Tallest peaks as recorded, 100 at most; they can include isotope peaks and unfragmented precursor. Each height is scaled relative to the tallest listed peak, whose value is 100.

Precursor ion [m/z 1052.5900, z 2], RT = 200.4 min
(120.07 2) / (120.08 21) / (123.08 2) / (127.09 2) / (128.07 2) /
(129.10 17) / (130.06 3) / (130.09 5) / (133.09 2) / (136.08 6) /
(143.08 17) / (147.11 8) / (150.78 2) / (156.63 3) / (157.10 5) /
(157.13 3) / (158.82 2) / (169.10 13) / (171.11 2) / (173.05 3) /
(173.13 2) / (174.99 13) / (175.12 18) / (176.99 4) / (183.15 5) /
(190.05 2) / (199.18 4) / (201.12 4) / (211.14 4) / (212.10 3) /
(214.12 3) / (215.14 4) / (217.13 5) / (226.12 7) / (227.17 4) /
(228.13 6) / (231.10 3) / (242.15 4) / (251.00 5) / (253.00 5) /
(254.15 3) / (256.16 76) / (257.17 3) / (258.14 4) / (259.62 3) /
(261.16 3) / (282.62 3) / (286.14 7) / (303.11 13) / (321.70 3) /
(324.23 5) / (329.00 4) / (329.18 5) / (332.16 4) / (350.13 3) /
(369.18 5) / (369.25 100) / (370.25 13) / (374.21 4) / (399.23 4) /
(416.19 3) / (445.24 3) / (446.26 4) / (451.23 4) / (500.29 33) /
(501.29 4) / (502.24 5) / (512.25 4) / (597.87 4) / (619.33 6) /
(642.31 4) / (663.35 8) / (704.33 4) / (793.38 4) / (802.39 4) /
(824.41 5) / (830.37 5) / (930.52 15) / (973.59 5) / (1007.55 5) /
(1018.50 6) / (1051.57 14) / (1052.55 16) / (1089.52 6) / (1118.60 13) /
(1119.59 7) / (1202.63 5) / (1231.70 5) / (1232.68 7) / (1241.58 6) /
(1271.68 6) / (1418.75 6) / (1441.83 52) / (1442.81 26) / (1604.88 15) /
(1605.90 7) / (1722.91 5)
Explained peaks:
| m/z | ion |
|---|---|
| 147.11 | y(1) |
| 446.26 | y(4) |
| 930.52 | y(9) |
| 1118.60 | y(11) |
| 1231.70 | y(12) |
| 1441.83 | y(14) |
| 1604.88 | y(15) |
| 143.08 | b(1) |
| 256.16 | b(2) |
| 369.25 | b(3) |
| 500.29 | b(4) |
| 663.35 | b(5) |
| 129.10 | y(1)-H2O |
| 130.09 | y(1)-NH3 |
| 171.11 | int. AV |
| 173.13 | int. LS-CO |
| 183.15 | int. PI-CO |
| 199.18 | int. LL-CO |
| 201.12 | int. LS |
| 211.14 | int. PI |
| 227.17 | int. LL |
| 324.23 | int. PIL |
| 374.21 | int. YPI |
| 136.08 | imm Y |
| 257.17 | b(2) M+1 |
| 370.25 | b(3) M+1 |
| 501.29 | b(4) M+1 |
| 1605.90 | y(15) M+1 |
Proposed sequence: (+43.01)-VLLMYPILSTGNTVIEAVK [high, 99%]
Modifications: carbamylation on the N-terminus | Precursor mass error: +0.2 ppm | Intensity explained: 53% | Observed mass: 2103.165 Da | Residues whose order the peaks leave open: P6-I7, S9-T10, G11-I15, E16-V18

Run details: Species: Homo sapiens. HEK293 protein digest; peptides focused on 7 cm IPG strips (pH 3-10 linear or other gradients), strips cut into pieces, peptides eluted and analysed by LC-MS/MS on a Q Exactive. The sample: run type: fraction series; strain: HEK293; material: cells; dose: 1 mg peptide; fraction: 01. For digestion, trypsin was used. The method of fragmentation was HCD.